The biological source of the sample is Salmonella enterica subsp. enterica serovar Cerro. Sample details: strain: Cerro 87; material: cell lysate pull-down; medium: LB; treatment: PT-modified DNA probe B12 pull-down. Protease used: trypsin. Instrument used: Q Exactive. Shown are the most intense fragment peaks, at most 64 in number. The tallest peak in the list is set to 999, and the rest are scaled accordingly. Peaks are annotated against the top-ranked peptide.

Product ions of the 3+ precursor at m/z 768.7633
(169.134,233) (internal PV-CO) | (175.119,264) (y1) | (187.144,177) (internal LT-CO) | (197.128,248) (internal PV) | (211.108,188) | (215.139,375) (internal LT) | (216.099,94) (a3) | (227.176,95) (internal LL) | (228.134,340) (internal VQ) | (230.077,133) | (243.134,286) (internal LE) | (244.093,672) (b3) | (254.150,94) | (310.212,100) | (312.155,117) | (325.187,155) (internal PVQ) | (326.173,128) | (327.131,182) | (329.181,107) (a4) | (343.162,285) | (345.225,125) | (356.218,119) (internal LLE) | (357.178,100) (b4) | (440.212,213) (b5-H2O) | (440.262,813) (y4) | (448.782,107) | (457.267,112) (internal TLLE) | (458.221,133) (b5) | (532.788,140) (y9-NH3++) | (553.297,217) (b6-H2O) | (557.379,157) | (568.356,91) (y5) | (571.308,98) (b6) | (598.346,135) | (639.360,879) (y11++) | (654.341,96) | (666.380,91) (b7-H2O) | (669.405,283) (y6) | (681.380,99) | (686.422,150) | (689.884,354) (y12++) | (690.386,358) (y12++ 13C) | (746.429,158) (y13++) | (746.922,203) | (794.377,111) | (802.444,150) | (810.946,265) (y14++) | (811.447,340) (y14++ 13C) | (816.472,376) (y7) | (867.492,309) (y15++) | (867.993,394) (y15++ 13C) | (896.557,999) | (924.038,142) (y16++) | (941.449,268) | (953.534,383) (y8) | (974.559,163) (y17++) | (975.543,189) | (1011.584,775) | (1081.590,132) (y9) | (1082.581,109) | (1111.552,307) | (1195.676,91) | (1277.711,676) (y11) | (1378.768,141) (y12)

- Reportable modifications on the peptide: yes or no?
  None to report.

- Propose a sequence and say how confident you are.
  GDALTLLELTPVQHFTKPPAR
Certainty: 99%
Lower-ranked matches: none

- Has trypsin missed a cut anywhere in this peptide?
  No.

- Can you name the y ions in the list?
  y1, y4, y5, y6, y7, y8, y9, y11, y12, y13, y14, y15, y16 and y17.

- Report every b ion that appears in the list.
  b3, b4, b5 and b6.

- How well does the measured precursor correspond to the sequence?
  The m/z should be 768.7619 in theory, so the error is +1.9 ppm.